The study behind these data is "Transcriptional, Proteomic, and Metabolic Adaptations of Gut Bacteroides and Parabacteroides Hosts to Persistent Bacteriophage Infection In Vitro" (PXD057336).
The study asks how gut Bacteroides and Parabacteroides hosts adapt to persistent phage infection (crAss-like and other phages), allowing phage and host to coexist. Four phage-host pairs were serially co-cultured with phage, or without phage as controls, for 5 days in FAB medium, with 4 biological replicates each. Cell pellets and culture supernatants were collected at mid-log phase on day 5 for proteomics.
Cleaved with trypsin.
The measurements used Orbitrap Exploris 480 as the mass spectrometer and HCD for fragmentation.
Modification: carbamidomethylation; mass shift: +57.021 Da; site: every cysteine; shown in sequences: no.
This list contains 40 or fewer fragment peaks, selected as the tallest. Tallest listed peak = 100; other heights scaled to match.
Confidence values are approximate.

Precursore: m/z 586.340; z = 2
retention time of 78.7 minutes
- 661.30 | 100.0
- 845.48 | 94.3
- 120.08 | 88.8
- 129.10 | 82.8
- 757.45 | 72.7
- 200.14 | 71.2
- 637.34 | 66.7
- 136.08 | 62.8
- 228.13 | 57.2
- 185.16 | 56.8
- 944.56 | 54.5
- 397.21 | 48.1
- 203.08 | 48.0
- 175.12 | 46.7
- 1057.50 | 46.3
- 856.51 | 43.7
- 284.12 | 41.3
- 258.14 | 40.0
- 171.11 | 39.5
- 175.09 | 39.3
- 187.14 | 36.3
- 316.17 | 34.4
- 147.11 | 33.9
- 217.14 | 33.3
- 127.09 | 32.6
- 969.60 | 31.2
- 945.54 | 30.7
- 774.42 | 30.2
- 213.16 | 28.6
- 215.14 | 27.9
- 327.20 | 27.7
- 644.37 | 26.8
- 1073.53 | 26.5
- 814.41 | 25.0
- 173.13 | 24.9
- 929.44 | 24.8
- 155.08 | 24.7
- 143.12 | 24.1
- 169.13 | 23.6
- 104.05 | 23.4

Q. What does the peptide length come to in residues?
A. Length: 11 residues.

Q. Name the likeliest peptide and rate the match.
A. AMLVLVDSPVK (confidence 99%)

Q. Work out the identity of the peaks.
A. 129.10 = y1-H2O, 757.45 = y7, 203.08 = b2, 856.51 = y8, 175.09 = a2, 316.17 = b3, 147.11 = y1, 969.60 = y9, 104.05 = imm. M

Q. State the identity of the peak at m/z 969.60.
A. The ion at m/z 969.60 is y9, corresponding to the last 9 residues (LVLVDSPVK), charge 1+.

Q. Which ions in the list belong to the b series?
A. b2 and b3.

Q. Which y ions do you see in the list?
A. y1, y7, y8 and y9.

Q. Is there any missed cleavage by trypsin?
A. There are none.